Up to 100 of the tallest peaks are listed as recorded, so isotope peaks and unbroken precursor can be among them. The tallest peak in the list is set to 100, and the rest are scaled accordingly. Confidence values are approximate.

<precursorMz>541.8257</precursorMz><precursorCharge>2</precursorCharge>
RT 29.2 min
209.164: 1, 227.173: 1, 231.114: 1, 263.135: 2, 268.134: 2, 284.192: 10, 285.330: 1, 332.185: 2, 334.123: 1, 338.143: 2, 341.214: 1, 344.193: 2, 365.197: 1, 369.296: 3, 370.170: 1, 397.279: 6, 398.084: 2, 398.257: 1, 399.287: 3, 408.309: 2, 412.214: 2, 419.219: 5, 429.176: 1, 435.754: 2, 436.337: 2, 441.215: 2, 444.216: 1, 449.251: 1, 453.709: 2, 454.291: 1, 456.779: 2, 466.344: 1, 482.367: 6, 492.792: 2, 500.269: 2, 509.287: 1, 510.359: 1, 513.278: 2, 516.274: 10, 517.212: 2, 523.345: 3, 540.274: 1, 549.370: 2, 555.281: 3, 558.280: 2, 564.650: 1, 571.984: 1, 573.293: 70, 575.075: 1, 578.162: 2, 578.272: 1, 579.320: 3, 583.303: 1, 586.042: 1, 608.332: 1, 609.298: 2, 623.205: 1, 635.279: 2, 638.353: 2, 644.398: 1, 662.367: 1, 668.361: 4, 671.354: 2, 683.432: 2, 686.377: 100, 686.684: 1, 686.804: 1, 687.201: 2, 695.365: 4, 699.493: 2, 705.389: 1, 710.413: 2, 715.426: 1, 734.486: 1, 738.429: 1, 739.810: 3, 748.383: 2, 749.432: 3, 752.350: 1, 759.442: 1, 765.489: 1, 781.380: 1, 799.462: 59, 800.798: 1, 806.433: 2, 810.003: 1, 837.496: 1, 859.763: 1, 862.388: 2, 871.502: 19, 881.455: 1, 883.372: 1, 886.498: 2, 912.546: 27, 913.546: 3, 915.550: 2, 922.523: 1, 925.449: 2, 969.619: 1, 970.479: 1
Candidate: GILLIGPSGAGK
Posterior probability: 99%
Modifications: none | Chemical formula: C49H87N13O14 | Monoisotopic mass: 1081.6495 Da | Mass error: -11.7 ppm | Intensity explained: 68% | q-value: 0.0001 | Species: Periconia digitata | Observed mass: 1081.637 Da | Residues the ladder does not order: G1-I2, G9-K12
Peaks accounted for: IL internal 227.173, b3 284.192, y4 332.185, PSGAG internal 370.170, b4 397.279, y5 419.219, y10^2 456.779, a5 482.367, b5 510.359, y6 516.274, b6-H2O 549.370, y7-H2O 555.281, y7 573.293, y8-H2O 668.361, y8 686.377, y9 799.462, y10 912.546, y10+i 913.546

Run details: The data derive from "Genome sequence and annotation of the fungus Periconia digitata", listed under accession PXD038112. organism=Periconia digitata. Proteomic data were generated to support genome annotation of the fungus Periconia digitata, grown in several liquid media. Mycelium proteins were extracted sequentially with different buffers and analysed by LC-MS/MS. For digestion, trypsin was used. The instrument was timsTOF Pro.